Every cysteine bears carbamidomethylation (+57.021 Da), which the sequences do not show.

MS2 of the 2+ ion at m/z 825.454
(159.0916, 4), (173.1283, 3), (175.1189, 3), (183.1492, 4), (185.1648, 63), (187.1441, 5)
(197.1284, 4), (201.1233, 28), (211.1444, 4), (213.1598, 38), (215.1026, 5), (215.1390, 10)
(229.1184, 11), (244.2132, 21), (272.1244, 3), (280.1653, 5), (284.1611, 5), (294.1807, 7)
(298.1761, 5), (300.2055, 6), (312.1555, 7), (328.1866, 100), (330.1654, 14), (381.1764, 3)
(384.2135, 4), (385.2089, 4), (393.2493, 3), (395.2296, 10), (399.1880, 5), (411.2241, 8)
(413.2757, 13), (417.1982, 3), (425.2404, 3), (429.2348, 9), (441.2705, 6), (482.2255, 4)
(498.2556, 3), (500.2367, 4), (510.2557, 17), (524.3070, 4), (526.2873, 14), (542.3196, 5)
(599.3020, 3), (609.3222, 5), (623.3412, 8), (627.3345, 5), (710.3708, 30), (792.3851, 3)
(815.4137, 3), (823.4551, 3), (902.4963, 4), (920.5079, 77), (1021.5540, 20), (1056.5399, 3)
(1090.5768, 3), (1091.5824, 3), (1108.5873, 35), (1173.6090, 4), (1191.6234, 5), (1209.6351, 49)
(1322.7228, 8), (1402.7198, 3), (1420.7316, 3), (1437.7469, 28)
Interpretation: IVDITSTPISIDTFK - 0.99
Modified residues: none; Elemental formula: C75H124N16O25; Theoretical neutral mass: 1648.8924 Da; Matched intensity: 86%; Bonds covered: 12 of 14; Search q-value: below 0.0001; Order not shown by the fragments: I1-V2, F14-K15
Peak identities: b3 (328.1866) | y8 (920.5079) | a2 (185.1648) | y11 (1209.6351) | b2 (213.1598) | y10 (1108.5873) | y6 (710.3708) | y13 (1437.7469) | internal IS (201.1233) | y9 (1021.5540) | y4 (510.2557) | internal PISID (526.2873) | internal DIT (330.1654) | a4 (413.2757) | internal DI (229.1184) | y3 (395.2296) | internal IT (215.1390) | internal VDIT (429.2348) | y12 (1322.7228) | y5 (623.3412) | internal DIT-H2O (312.1555) | y2 (294.1807) | b4 (441.2705) | b5 (542.3196) | internal VD (215.1026) | internal PIS-H2O (280.1653) | y11-H2O (1191.6234) | internal PIS (298.1761) | internal IT-CO (187.1441) | internal PISIDT (627.3345) | internal PI (211.1444) | internal IT-H2O (197.1284) | internal PI-CO (183.1492) | b5-H2O (524.3070) | y8-H2O (902.4963) | y7 (823.4551) | internal IS-CO (173.1283) | y13-NH3 (1420.7316) | y10-H2O isotope (1091.5824) | internal DITS (417.1982) | y10-H2O (1090.5768)

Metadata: The biological material was derived from Entamoeba histolytica HM-1:IMSS. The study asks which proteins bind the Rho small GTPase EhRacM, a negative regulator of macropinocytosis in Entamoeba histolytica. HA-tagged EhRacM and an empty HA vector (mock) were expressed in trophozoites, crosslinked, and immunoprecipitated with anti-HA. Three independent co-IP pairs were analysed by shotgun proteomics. Protein digestion was performed with trypsin. These spectra were measured on Orbitrap Fusion Lumos.